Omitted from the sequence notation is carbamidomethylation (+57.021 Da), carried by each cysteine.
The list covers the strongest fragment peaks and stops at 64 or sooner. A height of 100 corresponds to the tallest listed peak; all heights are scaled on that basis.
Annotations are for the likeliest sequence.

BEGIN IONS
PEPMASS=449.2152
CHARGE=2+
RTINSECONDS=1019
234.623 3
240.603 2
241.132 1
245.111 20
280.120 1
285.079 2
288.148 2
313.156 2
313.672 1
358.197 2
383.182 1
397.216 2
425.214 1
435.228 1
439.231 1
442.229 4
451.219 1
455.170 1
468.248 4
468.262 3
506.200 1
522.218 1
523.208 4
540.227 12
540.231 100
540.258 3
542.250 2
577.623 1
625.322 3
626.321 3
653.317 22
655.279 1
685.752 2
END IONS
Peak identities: 245.11 y2 | 358.20 y3 | 288.15 b2 | 425.21 b3 | 540.23 b4 | 653.32 b5 | 522.22 b4-H2O | 523.21 b4-NH3 | 397.22 a3 | 625.32 a5
Proposed sequence: RMHDIPE
Match probability: 0.85
PTMs: none | Molecular formula: C37H60N12O12S | Calculated monoisotopic mass: 896.4174 Da | Precursor error: -1.8 ppm | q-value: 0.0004 | Species: Caulobacter vibrioides | Neutral mass: 896.416 Da | Termini: one end was not made by the enzyme

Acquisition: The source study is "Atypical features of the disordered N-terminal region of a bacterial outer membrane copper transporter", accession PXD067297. The sample material stems from Caulobacter vibrioides NA1000. Cleaved with trypsin. Data acquired on timsTOF Pro.